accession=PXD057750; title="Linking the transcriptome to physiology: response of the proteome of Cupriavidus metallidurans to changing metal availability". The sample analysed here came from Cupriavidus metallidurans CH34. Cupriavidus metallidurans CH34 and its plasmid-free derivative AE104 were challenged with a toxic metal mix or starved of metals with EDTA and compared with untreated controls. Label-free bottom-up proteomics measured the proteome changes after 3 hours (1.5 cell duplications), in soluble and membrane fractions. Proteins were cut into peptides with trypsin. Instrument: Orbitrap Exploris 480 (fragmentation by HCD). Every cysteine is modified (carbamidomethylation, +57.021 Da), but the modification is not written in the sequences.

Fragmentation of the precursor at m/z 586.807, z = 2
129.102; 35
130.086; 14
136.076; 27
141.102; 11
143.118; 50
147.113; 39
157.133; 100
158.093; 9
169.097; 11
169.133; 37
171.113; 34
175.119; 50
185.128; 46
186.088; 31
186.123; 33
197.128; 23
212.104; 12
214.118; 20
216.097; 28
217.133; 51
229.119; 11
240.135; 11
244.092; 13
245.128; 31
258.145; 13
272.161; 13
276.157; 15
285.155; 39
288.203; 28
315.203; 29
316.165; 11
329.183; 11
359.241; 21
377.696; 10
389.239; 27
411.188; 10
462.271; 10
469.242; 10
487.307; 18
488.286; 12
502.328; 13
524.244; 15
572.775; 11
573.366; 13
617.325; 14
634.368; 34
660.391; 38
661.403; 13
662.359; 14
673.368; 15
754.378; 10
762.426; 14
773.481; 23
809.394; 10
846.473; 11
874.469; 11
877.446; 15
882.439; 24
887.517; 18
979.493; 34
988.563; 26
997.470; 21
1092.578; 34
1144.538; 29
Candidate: [Gln->pyro-Glu]-QALDQFQALR
Match confidence: fairly high
Modifications: cyclisation to pyroglutamate on the N-terminus
Chemical formula: C52H81N15O16
Bonds covered: 6 of 9
Taxon: Cupriavidus metallidurans
Peak labels:
129.102; 35 ?
130.086; 14 ?
136.076; 27 ?
141.102; 11 ?
143.118; 50 ?
147.113; 39 ?
157.133; 100 ?
158.093; 9 y1-NH3
169.097; 11 ?
169.133; 37 ?
171.113; 34 ?
175.119; 50 y1
185.128; 46 ?
186.088; 31 ?
186.123; 33 ?
197.128; 23 ?
212.104; 12 ?
214.118; 20 ?
216.097; 28 ?
217.133; 51 ?
229.119; 11 ?
240.135; 11 ?
244.092; 13 ?
245.128; 31 ?
258.145; 13 ?
272.161; 13 ?
276.157; 15 ?
285.155; 39 ?
288.203; 28 y2
315.203; 29 ?
316.165; 11 ?
329.183; 11 ?
359.241; 21 y3
377.696; 10 ?
389.239; 27 ?
411.188; 10 b4
462.271; 10 ?
469.242; 10 ?
487.307; 18 ?
488.286; 12 ?
502.328; 13 ?
524.244; 15 ?
572.775; 11 ?
573.366; 13 ?
617.325; 14 ?
634.368; 34 y5
660.391; 38 ?
661.403; 13 ?
662.359; 14 ?
673.368; 15 ?
754.378; 10 ?
762.426; 14 y6
773.481; 23 ?
809.394; 10 ?
846.473; 11 ?
874.469; 11 ?
877.446; 15 y7
882.439; 24 ?
887.517; 18 ?
979.493; 34 ?
988.563; 26 ?
997.470; 21 ?
1092.578; 34 ?
1144.538; 29 ?
Likely interfering peptide: ALTNLSAILEK/2 at m/z 586.85, with y1 147.113, b2 185.128, y2 276.157, y3 389.239, y4 502.328, y6 660.391, y7 773.481, y8 887.517, y9 988.563